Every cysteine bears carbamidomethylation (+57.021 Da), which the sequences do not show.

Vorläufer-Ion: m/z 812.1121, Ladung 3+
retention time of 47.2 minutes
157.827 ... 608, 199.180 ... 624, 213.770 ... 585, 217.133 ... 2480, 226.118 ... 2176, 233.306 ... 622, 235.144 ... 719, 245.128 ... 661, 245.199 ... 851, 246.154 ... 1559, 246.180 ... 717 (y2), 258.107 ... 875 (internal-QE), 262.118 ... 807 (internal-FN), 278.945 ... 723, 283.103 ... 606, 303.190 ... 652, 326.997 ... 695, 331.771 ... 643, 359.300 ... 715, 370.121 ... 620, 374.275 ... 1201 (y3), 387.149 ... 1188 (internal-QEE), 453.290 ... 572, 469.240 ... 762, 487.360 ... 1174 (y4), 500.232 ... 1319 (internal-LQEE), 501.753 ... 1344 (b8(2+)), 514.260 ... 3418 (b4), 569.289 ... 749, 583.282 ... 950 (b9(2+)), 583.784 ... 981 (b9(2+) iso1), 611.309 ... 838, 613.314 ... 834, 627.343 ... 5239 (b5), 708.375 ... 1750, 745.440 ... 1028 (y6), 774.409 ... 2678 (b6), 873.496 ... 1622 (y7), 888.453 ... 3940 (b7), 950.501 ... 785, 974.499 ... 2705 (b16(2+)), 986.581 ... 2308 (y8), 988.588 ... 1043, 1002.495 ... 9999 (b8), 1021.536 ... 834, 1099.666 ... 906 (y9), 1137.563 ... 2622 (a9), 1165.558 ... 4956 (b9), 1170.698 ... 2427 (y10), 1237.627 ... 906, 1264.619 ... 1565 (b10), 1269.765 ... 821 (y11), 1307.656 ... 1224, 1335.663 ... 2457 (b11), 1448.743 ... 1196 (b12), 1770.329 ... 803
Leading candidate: (+42.01)-RSIDIFNNYVALLQEELKVK
P(correct): 0.70
Measured neutral mass: 2433.314 Da

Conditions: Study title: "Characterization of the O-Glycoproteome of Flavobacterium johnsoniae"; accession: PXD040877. The sample was prepared from Flavobacterium johnsoniae UW101. enzyme=trypsin. The instrument used was Orbitrap Fusion Lumos.